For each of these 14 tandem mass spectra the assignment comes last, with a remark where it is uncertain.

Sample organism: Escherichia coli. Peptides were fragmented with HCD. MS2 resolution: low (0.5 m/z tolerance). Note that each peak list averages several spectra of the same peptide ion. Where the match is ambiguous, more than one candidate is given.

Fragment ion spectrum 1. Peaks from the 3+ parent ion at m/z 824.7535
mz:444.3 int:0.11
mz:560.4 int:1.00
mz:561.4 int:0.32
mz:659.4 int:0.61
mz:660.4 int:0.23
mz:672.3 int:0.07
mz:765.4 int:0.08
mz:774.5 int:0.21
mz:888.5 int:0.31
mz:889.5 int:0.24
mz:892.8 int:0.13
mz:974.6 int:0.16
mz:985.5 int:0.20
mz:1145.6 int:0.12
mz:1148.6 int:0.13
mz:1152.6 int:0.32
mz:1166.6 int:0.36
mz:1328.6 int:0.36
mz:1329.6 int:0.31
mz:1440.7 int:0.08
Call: AVGESVQKPL[Label:13C(6)]EYYDNNVNGTLR
Conf.: 60%
Annotated peaks: 444.3 is b5, 560.4 is y5, 561.4 is y5 isotope, 659.4 is y6, 660.4 is y6 isotope, 892.8 is y15-H2O^2+, 985.5 is y9-NH3, 1148.6 is y10-NH3, 1328.6 is y11, 1329.6 is y11 isotope, 1440.7 is y12-NH3

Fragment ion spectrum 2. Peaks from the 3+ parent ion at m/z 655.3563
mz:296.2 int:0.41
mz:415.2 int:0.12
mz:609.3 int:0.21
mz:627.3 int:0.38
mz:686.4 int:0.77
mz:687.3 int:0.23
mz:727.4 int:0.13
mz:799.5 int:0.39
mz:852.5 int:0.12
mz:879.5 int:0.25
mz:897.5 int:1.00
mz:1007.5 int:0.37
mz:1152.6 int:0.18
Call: LSIVDVNAGAQPL[Label:13C(6)]YNQQK
Conf.: 60%
Annotated peaks: 296.2 is b3-H2O, 609.3 is b6-H2O, 627.3 is b6, 799.5 is y6, 852.5 is b9-NH3, 879.5 is y7-NH3, 1007.5 is y8-NH3, 1152.6 is y10

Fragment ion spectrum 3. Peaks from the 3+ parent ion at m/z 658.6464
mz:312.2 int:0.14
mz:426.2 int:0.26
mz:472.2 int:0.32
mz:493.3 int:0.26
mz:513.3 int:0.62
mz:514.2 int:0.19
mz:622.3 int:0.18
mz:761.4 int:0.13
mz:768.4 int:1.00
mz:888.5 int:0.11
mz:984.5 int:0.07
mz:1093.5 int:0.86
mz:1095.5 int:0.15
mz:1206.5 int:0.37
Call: Q[Gln->pyro-Glu]MNDEIHQNLVGVSNHR
Conf.: 90%
Annotated peaks: 312.2 is y2, 426.2 is y3, 472.2 is b4, 513.3 is y4, 514.2 is y4 isotope, 768.4 is y7, 1093.5 is b9, 1206.5 is b10

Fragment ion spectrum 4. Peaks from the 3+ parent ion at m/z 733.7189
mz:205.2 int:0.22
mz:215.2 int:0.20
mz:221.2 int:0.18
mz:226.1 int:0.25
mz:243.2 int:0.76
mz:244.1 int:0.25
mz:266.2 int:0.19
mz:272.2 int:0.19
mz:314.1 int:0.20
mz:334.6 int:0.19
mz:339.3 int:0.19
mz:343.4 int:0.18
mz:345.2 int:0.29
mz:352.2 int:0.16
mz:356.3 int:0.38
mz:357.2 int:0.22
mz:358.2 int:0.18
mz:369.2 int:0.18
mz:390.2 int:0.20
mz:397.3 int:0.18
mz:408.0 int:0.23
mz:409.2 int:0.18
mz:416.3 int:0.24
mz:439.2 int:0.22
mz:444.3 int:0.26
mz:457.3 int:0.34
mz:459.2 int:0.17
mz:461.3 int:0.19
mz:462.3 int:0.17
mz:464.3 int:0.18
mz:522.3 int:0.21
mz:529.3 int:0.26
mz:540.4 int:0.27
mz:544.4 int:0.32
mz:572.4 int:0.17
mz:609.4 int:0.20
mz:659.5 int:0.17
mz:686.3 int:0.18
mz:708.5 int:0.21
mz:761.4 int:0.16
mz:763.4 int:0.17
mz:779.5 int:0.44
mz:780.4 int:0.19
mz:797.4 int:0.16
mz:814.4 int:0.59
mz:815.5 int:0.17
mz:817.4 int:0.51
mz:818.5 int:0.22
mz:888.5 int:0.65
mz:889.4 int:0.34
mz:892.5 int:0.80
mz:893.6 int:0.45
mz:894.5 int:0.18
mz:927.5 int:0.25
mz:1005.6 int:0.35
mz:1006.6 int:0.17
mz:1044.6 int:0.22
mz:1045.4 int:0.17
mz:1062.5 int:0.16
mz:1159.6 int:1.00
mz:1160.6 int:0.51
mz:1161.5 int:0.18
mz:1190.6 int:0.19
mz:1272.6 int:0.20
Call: NQLTTQQLIN[Deamidated]GVAGTDFML[Label:13C(6)]K
Conf.: 99%
Annotated peaks: 215.2 is a2, 226.1 is b2-NH3, 243.2 is b2, 266.2 is y2, 356.3 is b3, 397.3 is y3, 439.2 is b4-H2O, 457.3 is b4, 540.4 is b5-H2O, 544.4 is y4, 659.5 is y5, 686.3 is b6, 797.4 is b7-NH3, 814.4 is b7, 815.5 is b7 isotope, 817.4 is y7, 818.5 is y7 isotope, 888.5 is y8, 889.4 is y8 isotope, 927.5 is b8, 1044.6 is y10, 1045.4 is y10 isotope, 1159.6 is y11, 1160.6 is y11 isotope, 1272.6 is y12

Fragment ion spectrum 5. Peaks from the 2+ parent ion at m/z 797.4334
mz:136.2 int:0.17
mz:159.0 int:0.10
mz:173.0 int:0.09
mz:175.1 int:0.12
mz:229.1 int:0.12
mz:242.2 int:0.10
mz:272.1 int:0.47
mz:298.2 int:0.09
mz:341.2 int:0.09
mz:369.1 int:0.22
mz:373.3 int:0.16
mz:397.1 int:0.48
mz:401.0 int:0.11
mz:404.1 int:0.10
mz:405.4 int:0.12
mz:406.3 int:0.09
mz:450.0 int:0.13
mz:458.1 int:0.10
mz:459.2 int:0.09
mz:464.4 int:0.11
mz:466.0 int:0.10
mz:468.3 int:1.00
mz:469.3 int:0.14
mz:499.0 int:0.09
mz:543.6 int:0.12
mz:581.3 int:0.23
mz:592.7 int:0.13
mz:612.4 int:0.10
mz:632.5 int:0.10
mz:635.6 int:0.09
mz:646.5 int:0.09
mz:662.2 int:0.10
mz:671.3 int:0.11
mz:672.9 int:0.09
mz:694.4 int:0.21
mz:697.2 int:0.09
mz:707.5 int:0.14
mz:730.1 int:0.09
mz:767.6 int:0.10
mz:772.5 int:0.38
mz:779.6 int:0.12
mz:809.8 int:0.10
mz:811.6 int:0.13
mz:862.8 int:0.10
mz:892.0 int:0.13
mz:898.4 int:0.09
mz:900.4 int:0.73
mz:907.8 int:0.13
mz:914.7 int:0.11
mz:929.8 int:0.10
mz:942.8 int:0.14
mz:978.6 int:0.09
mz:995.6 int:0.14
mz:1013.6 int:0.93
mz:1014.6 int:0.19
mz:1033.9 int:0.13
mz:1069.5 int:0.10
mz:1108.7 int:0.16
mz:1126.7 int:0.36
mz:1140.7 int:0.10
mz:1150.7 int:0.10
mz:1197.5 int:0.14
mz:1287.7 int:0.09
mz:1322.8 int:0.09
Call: Q[Gln->pyro-Glu]GEVAILQTQGLTPR
Conf.: 99%
Annotated peaks: 175.1 is y1, 272.1 is y2, 298.2 is b3, 369.1 is a4, 373.3 is y3, 397.1 is b4, 468.3 is b5, 581.3 is b6, 671.3 is y6, 694.4 is b7, 772.5 is y7, 900.4 is y8, 995.6 is y9-H2O, 1013.6 is y9, 1014.6 is y9 isotope, 1108.7 is b11 or y10-H2O, 1126.7 is y10, 1322.8 is b13

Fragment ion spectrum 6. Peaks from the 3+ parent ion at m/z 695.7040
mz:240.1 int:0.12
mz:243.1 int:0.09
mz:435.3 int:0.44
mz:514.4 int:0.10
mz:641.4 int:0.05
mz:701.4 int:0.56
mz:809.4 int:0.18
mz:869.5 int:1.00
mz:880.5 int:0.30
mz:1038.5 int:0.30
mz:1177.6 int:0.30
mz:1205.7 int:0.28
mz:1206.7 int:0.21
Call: GQGEAAPVVAPAPAPAPEVQTK
Conf.: 90%
Annotated peaks: 243.1 is b3, 435.3 is y8^2+, 514.4 is b6, 701.4 is y6, 809.4 is b9, 869.5 is y8, 880.5 is b10, 1205.7 is y12, 1206.7 is y12 isotope

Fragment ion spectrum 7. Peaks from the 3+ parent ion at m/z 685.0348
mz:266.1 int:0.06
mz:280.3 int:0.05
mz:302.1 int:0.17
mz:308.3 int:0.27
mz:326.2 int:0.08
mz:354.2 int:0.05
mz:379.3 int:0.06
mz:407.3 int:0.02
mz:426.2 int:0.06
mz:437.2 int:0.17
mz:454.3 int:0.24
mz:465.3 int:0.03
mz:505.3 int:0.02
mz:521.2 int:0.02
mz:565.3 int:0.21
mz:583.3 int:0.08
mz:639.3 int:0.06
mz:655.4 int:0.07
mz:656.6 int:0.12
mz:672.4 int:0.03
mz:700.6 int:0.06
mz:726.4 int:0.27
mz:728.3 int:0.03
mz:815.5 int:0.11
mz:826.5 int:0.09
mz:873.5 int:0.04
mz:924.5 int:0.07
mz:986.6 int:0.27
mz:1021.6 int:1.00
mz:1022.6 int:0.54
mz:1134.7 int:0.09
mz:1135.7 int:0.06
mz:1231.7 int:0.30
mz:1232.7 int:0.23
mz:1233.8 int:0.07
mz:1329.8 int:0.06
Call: Q[Gln->pyro-Glu]QLTEAAPPLPVVSVPHMR
Conf.: 99%
Annotated peaks: 437.2 is b4-NH3, 454.3 is b4, 565.3 is b11^2+ or b5-H2O, 583.3 is b5, 639.3 is y5, 655.4 is b13-H2O^2+, 700.6 is y13^2+, 726.4 is y6, 924.5 is y8, 1021.6 is y9, 1022.6 is y9 isotope, 1134.7 is y10, 1135.7 is y10 isotope, 1231.7 is y11, 1232.7 is y11 isotope

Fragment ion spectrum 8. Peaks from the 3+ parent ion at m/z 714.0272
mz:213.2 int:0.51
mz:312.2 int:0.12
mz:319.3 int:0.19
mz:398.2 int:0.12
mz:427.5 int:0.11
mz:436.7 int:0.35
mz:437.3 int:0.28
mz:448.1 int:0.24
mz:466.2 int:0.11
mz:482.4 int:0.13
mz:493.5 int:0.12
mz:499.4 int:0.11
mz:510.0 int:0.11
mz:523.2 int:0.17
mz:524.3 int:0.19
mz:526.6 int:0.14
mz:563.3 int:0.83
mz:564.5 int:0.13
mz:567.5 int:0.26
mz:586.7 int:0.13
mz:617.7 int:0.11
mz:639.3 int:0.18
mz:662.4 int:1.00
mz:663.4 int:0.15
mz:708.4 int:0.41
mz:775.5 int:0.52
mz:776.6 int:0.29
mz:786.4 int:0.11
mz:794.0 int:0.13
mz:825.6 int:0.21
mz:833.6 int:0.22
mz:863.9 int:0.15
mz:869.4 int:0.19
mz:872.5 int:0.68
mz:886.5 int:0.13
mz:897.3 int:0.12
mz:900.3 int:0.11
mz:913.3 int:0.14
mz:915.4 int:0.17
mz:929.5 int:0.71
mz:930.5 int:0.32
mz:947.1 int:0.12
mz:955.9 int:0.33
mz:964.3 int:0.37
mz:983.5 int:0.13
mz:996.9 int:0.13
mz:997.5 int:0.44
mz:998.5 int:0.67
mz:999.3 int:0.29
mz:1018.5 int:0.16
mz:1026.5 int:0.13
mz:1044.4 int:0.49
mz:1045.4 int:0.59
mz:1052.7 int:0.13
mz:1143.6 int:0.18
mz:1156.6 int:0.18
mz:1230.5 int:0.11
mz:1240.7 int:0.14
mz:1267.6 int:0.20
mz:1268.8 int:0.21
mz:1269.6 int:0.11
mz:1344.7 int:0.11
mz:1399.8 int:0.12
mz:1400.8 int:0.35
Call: IVVYHQEQVN[Deamidated]GPLVDESGR
Conf.: 99%
Annotated peaks: 213.2 is b2, 312.2 is b3, 319.3 is y3, 436.7 is y8^2+, 448.1 is y4, 499.4 is b8^2+, 523.2 is y10^2+, 563.3 is y5, 662.4 is y6, 663.4 is y6 isotope, 708.4 is precursor-H2O^3+, 775.5 is y7, 776.6 is y7 isotope, 833.6 is y15^2+, 869.4 is b7, 872.5 is y8, 915.4 is y16^2+, 929.5 is y9, 930.5 is y9 isotope, 964.3 is y17^2+, 983.5 is b18^2+, 997.5 is b8, 1044.4 is y10, 1143.6 is y11, 1400.8 is y13

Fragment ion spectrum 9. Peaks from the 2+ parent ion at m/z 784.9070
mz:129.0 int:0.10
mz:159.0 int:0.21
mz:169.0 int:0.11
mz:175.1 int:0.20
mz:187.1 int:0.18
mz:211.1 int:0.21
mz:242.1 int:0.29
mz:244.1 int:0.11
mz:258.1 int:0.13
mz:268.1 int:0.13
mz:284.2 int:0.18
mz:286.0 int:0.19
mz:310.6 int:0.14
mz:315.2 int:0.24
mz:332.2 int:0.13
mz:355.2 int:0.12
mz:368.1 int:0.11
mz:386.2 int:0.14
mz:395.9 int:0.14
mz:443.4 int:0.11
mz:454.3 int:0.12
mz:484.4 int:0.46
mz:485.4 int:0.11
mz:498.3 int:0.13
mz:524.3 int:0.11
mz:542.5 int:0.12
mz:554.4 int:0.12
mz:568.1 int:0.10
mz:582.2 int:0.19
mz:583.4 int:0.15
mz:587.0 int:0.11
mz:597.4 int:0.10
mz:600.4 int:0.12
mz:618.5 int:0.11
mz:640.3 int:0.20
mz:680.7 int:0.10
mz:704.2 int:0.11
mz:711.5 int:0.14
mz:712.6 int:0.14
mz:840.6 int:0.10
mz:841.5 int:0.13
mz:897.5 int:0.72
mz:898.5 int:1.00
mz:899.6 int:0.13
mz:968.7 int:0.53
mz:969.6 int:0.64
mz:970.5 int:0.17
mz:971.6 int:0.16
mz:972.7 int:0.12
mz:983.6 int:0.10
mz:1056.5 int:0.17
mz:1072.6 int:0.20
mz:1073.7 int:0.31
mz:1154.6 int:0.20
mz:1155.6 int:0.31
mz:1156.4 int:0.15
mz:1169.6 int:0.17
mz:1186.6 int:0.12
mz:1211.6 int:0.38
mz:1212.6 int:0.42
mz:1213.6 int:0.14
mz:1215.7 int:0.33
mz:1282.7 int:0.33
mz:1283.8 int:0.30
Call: EGVAGWAGEN[Deamidated]LPLVR
Conf.: 99%
Annotated peaks: 169.0 is b2-H2O, 175.1 is y1, 187.1 is b2, 258.1 is a3, 268.1 is b3-H2O, 286.0 is b3, 386.2 is a5, 484.4 is y4, 485.4 is y4 isotope, 582.2 is b6-H2O, 597.4 is y5, 600.4 is b6, 712.6 is y6, 841.5 is y7, 898.5 is y8, 899.6 is y8 isotope, 969.6 is y9, 970.5 is y9 isotope, 1154.6 is a12, 1155.6 is y10, 1212.6 is y11, 1213.6 is y11 isotope

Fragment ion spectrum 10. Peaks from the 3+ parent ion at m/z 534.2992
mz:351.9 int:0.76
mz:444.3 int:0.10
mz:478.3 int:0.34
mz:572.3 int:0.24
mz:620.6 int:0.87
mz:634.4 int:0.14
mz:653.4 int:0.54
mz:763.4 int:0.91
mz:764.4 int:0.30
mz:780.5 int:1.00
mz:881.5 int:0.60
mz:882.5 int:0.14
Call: KEEL[Label:13C(6)]LTTQEEL[Label:13C(6)]QK
Conf.: 60%
Annotated peaks: 351.9 is b6-H2O^2+, 634.4 is y5-H2O, 780.5 is y6, 881.5 is y7, 882.5 is y7 isotope

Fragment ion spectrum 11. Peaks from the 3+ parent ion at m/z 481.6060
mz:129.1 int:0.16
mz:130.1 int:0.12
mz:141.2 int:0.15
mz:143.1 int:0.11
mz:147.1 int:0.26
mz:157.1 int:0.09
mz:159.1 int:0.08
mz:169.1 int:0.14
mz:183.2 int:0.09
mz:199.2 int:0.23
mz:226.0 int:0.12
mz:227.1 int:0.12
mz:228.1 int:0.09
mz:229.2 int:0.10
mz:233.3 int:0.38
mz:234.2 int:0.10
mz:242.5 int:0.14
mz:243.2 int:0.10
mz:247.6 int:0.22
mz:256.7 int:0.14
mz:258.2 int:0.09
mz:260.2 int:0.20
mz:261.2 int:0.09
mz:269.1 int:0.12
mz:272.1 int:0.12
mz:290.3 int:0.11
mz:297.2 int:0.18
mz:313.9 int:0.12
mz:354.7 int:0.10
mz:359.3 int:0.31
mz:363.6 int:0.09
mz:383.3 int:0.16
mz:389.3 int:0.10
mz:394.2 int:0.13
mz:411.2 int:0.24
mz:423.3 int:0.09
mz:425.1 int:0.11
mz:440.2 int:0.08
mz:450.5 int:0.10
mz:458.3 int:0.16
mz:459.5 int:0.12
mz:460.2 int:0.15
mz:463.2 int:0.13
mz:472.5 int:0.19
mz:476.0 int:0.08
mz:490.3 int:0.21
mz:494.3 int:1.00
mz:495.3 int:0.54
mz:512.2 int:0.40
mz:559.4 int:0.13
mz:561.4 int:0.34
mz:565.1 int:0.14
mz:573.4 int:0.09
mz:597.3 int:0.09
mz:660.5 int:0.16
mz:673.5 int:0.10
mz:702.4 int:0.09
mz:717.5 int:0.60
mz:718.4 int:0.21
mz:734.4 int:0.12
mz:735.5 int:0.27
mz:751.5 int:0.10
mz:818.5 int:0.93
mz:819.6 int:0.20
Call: PAGANTLTGVAMVLK
Conf.: 99%
Annotated peaks: 129.1 is y1-H2O, 147.1 is y1, 169.1 is b2, 260.2 is y2, 297.2 is b4, 359.3 is y3, 394.2 is b5-NH3, 411.2 is b5, 490.3 is y4, 494.3 is b6-H2O, 512.2 is b6, 561.4 is y5, 660.5 is y6, 673.5 is y14^2+, 717.5 is y7, 718.4 is y7 isotope, 818.5 is y8, 819.6 is y8 isotope

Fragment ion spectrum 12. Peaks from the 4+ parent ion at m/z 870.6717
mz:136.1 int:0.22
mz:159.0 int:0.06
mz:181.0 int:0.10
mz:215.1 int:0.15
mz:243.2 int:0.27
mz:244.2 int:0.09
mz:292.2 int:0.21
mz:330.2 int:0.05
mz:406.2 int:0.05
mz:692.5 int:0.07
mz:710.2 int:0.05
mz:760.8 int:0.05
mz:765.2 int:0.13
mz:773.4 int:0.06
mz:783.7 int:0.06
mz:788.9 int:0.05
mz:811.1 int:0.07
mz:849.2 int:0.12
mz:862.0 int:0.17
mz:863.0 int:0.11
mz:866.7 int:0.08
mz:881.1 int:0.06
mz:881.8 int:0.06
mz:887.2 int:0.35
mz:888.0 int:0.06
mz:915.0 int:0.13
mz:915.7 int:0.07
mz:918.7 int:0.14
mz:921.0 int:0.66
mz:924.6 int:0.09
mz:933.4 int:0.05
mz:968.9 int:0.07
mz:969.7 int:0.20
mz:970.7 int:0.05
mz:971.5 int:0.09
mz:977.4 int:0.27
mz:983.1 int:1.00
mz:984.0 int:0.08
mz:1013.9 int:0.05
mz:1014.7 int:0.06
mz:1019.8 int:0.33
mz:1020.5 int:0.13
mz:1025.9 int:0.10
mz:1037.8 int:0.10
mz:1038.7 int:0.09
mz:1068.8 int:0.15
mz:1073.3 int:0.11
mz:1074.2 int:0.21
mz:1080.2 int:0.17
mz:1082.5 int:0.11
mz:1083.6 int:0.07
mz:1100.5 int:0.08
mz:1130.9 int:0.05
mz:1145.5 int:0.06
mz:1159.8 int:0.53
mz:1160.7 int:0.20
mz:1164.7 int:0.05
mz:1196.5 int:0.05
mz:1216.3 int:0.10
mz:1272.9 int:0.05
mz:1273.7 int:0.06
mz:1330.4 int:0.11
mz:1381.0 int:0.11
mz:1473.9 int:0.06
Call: LEYQWTNNIGDAHTIGTRPDN[Deamidated]GMLSLGVSYR
Conf.: 95%
Annotated peaks: 136.1 is Y immonium, 159.0 is W immonium, 215.1 is a2, 243.2 is b2, 406.2 is b3, 783.7 is y14^2+, 849.2 is y24^3+, 887.2 is y25^3+, 921.0 is y26^3+, 969.7 is y18^2+, 983.1 is y27^3+, 1025.9 is y28^3+ or y9, 1037.8 is y19^2+, 1080.2 is y29^3+, 1082.5 is y10, 1083.6 is y10 isotope, 1145.5 is b9-NH3, 1159.8 is y22^2+, 1216.3 is y23^2+, 1330.4 is y25^2+, 1381.0 is y26^2+, 1473.9 is y27^2+

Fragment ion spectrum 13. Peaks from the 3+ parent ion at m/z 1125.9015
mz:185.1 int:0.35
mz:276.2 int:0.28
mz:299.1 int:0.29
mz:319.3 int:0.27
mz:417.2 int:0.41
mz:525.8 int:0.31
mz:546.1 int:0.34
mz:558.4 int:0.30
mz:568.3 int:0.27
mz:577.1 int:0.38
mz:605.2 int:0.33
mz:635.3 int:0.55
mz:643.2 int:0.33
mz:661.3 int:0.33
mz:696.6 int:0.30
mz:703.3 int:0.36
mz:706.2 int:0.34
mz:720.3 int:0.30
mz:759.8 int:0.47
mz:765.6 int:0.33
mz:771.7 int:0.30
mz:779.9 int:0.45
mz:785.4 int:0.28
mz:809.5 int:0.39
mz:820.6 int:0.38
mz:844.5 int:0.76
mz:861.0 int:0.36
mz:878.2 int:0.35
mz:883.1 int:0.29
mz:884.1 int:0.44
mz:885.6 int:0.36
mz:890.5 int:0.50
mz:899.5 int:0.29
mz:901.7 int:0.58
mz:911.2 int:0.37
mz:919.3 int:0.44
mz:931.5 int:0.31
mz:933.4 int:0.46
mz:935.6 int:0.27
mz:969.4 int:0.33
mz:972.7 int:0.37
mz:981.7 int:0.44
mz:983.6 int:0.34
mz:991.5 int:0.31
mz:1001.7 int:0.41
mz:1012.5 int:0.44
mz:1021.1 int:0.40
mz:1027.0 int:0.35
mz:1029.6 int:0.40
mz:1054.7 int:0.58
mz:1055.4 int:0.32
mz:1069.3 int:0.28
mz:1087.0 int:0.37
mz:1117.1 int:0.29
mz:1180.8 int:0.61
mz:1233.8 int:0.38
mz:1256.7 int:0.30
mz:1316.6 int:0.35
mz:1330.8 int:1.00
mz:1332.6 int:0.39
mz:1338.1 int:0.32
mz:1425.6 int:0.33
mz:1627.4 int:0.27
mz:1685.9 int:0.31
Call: LMTAFAPYNNPQVAVAMILEN[Deamidated]GGAGPAVGTLMR
Conf.: 90%
Annotated peaks: 417.2 is b4, 577.1 is y5, 635.3 is b6, 844.5 is y8, 901.7 is y9, 972.7 is y10, 991.5 is b9-H2O, 1029.6 is y11, 1330.8 is y14

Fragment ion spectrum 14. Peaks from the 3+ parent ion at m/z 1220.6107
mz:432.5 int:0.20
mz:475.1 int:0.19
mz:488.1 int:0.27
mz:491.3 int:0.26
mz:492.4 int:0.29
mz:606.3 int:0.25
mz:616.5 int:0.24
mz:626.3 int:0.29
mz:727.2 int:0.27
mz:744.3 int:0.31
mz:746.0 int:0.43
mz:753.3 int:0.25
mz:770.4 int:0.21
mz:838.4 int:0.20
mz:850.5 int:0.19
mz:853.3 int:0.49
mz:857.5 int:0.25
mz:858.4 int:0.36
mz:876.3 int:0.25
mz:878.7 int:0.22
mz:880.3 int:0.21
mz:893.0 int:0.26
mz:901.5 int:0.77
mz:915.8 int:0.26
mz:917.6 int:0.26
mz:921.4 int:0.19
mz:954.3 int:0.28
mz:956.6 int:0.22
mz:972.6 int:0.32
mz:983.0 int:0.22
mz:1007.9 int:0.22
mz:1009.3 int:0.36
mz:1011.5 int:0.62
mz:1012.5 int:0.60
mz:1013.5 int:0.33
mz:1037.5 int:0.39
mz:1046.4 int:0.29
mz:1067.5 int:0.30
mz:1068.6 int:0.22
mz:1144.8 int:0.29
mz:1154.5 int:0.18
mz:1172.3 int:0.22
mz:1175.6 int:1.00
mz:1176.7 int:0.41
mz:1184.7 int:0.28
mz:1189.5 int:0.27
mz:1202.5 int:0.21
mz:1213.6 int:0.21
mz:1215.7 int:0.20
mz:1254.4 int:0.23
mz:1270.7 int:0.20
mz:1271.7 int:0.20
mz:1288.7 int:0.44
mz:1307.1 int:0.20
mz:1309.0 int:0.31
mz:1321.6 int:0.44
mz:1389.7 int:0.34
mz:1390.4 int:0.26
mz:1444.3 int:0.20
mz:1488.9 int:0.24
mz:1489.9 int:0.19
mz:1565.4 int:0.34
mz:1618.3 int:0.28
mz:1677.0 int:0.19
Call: ITTDNAQINLVTQDVTSEDLVTLYGTTFN[Deamidated]SSGLK
Conf.: 90%
Annotated peaks: 491.3 is y5, 606.3 is y6, 744.3 is b7, 753.3 is y7, 857.5 is b8, 972.6 is b18^2+, 1012.5 is y10, 1013.5 is y10 isotope, 1067.5 is y20^2+ or b10-NH3, 1175.6 is y11, 1176.7 is y11 isotope, 1270.7 is y12-H2O, 1271.7 is y12-NH3, 1288.7 is y12 or y24^2+, 1389.7 is y13